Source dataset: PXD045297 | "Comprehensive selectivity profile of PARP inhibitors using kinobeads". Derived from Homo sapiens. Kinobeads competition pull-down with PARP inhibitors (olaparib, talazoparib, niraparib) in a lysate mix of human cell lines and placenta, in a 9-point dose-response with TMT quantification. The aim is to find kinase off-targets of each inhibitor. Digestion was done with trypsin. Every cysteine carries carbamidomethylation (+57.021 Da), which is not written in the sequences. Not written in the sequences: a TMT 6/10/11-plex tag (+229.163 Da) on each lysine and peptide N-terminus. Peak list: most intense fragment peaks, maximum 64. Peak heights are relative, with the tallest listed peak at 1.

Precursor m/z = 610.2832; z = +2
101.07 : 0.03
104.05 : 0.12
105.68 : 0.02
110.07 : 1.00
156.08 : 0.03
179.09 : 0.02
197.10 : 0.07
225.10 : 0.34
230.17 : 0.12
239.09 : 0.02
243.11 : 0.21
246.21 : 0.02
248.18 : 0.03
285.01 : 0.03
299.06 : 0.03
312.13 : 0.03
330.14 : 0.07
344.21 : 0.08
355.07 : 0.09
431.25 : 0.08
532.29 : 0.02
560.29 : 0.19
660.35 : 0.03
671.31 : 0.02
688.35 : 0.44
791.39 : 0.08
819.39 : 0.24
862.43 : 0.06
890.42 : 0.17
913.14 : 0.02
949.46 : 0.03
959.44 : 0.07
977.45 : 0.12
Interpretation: NSEQMASHS
Chance of being right: 0.99
Matched intensity: 90%
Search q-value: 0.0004
Organism: Homo sapiens
Peptide ends: one end was not made by the enzyme
Stretches of unproven order: H8-S9
Assignments:
101.07 : 0.03 "imm Q"
104.05 : 0.12 "imm M"
105.68 : 0.02 "?"
110.07 : 1.00 "imm H"
156.08 : 0.03 "?"
179.09 : 0.02 "?"
197.10 : 0.07 "?"
225.10 : 0.34 "y2-H2O"
230.17 : 0.12 "whole tag"
239.09 : 0.02 "?"
243.11 : 0.21 "y2"
246.21 : 0.02 "?"
248.18 : 0.03 "?"
285.01 : 0.03 "?"
299.06 : 0.03 "?"
312.13 : 0.03 "y3-H2O"
330.14 : 0.07 "y3"
344.21 : 0.08 "b1"
355.07 : 0.09 "?"
431.25 : 0.08 "b2"
532.29 : 0.02 "a3"
560.29 : 0.19 "b3"
660.35 : 0.03 "a4"
671.31 : 0.02 "b4-NH3"
688.35 : 0.44 "b4"
791.39 : 0.08 "a5"
819.39 : 0.24 "b5"
862.43 : 0.06 "a6"
890.42 : 0.17 "b6"
913.14 : 0.02 "?"
949.46 : 0.03 "a7"
959.44 : 0.07 "b7-H2O"
977.45 : 0.12 "b7"